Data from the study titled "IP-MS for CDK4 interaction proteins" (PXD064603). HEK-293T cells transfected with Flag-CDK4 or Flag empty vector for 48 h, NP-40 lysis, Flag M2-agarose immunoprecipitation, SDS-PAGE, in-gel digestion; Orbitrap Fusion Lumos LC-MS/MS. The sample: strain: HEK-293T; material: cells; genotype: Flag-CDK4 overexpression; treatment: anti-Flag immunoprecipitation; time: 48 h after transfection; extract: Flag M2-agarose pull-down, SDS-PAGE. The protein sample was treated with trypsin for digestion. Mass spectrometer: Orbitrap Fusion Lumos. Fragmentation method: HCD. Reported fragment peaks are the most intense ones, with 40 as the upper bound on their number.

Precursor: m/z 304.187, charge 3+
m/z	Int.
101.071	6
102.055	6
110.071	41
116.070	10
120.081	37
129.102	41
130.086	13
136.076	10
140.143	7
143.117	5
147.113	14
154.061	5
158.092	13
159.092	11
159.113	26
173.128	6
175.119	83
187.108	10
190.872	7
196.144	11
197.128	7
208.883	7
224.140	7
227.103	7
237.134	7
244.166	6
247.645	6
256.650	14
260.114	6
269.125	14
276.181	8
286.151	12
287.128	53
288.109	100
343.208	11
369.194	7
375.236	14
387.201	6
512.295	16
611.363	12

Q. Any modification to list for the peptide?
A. No, nothing to report.

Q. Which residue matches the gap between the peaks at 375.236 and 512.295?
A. Observed difference: 137.059. Matching residue: histidine (H). Residue mass: 137.059.

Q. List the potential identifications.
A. LSVVHTVR
Confidence in the match: secure, 99%
Alternative assignments: none found

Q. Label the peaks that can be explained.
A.
immonium H 110.071
y1-NH3 158.092
a2 173.128
y1 175.119
y4-H2O 2+ 247.645
y4 2+ 256.650
y3 375.236
y4 512.295
y5 611.363

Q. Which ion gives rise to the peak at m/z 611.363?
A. m/z 611.363: y5, the last 5 residues (VHTVR), charge 1+.